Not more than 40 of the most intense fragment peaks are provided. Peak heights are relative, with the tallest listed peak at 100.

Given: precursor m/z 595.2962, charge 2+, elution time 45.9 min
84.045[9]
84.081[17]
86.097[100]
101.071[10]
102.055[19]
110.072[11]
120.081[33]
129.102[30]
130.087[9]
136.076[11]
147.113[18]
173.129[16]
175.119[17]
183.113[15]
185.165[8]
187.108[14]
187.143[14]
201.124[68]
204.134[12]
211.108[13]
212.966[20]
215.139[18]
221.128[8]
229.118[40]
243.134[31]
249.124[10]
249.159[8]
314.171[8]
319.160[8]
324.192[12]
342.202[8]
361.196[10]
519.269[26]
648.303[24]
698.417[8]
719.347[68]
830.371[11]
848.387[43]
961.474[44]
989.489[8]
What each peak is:
84.045,immonium E-H2O
86.097,immonium L/I
102.055,a1
175.119,y1
201.124,a2
211.108,b2-H2O
215.139,LE-CO internal
229.118,b2
243.134,LE internal
314.171,LEA internal
324.192,b3-H2O
342.202,b3
361.196,y2
519.269,y4
719.347,y6
830.371,y7-H2O
848.387,y7
961.474,y8
Match: EVLEAESAWR
Confidence in the match: 99%
PTMs: none
Chemical formula: C52H80N14O18
Calculated monoisotopic mass: 1188.5775 Da
Explained intensity: 64%
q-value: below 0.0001
Protein: Plectin (PLEC, A0A3Q1MRS3)

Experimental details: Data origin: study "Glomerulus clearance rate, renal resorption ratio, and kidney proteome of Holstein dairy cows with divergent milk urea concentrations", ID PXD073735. The origin of the sample is Bos taurus. Sample details: strain: German Holstein; material: kidney cortex and medulla; medium: total mixed ration, 15% crude protein. Digestion: trypsin. MS instrument: Q Exactive HF.